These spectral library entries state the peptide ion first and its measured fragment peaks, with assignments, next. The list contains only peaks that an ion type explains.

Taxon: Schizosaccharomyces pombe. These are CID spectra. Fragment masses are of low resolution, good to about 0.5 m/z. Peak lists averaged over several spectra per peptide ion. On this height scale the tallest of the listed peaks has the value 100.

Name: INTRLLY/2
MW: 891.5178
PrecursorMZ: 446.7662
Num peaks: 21
136.10 3 Imm-Y
182.10 29 y1+
211.20 3 b2-NH3+
228.20 10 b2+
295.30 9 y2+
356.30 8 b6++
485.40 8 b4+
564.40 7 y4+
565.40 2 y4+ 13C
580.40 6 b5-H2O+
598.40 22 b5+
599.40 6 b5+ 13C
647.50 3 y5-H2O+
665.50 56 y5+
666.40 18 y5+ 13C
693.50 21 b6-H2O+
711.50 100 b6+
712.50 35 b6+ 13C
761.50 13 y6-H2O+
779.50 17 y6+
780.60 6 y6+ 13C
Confidence: 99%

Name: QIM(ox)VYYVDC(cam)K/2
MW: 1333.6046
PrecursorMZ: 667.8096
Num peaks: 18
307.20 7 y2+
372.20 7 b3-NH3+
422.20 6 y3+
471.20 7 b4-NH3+
521.30 8 y4+
634.20 9 b5-NH3+
658.70 100 precursor-H2O++
684.30 14 y5+
685.30 2 y5+ 13C
797.30 5 b6-NH3+
847.30 15 y6+
848.40 3 y6+ 13C
913.50 2 b7+
946.50 4 y7+
1010.40 5 b8-H2O+
1028.50 3 b8+
1029.40 2 b8+ 13C
1093.40 4 y8+
Confidence: 99%